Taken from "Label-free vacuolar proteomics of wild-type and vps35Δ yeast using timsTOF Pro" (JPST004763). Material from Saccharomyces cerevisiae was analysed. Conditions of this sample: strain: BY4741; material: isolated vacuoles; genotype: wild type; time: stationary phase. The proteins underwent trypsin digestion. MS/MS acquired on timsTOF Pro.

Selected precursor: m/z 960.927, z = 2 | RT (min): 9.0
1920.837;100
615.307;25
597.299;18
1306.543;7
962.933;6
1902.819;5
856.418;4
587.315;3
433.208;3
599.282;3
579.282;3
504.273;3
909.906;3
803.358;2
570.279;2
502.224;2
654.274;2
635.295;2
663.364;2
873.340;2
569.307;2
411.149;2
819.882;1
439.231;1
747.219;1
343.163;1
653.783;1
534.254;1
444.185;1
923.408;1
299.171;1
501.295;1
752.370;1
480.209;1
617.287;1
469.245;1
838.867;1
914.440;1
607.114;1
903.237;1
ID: GTSAQGLPGSGEDETTGNDK
Certainty: strong
Modified residues: none | Chemical formula: C75H121N23O36 | Calculated mass: 1919.8345 Da | Intensity explained: 77% | Cleavages seen: 6 of 19 | Protein match: Putative lipase ATG15 (ATG15, P25641) | Residues: 241-260 | Protein's organism: Saccharomyces cerevisiae | Precursor neutral mass: 1919.839 Da
Labelled peaks:
1920.837;100 p+
615.307;25 b7+
597.299;18 b7-H2O+
1306.543;7 y13+
962.933;6 ?
1902.819;5 ?
856.418;4 b10+
587.315;3 a7+
433.208;3 y4+
599.282;3 ?
579.282;3 ?
504.273;3 ?
909.906;3 ?
803.358;2 ?
570.279;2 ?
502.224;2 b6+
654.274;2 ?
635.295;2 y6+
663.364;2 ?
873.340;2 ?
569.307;2 ?
411.149;2 ?
819.882;1 ?
439.231;1 ?
747.219;1 ?
343.163;1 ?
653.783;1 y13++
534.254;1 y5+
444.185;1 ?
923.408;1 y19-H2O++
299.171;1 int QGL
501.295;1 ?
752.370;1 b9-NH3+
480.209;1 ?
617.287;1 y6-H2O+
469.245;1 ?
838.867;1 ?
914.440;1 ?
607.114;1 ?
903.237;1 ?